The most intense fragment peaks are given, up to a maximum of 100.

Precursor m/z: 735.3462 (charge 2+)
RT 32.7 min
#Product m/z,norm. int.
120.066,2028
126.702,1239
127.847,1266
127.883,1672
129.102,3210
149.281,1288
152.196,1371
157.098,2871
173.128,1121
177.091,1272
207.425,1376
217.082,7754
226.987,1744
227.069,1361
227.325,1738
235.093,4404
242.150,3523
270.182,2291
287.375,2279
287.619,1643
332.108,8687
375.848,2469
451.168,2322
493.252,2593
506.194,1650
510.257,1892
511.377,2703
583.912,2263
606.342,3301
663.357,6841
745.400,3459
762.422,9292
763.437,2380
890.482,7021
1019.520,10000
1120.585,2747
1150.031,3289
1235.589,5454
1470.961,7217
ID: GVLQGHAVQETDDT (confidence 99%)
PTMs: none
Chemical formula: C60H96N18O25
Theoretical neutral mass: 1468.6794 Da
Explained intensity: 64%
Bond coverage: 9 of 13
From protein: Alpha-1-antiproteinase (SERPINA1, P34955)
Protein positions: 25-38
Protein's organism: Bos taurus
Neutral mass: 1468.678 Da
Fragment ions: y1 at 120.066, y2 at 235.093, y4 at 451.168, b2 at 157.098, b3 at 270.182, b7 at 663.357, b8 at 762.422, b9 at 890.482, b10 at 1019.520, b10^2 at 510.257, b11 at 1120.585, b12 at 1235.589, y2-H2O at 217.082, y3-H2O at 332.108, b8-NH3 at 745.400, a2 at 129.102, internal LQ at 242.150

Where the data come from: Sample origin: Homo sapiens. Was there a digestion step? No, the peptides were measured without protease treatment.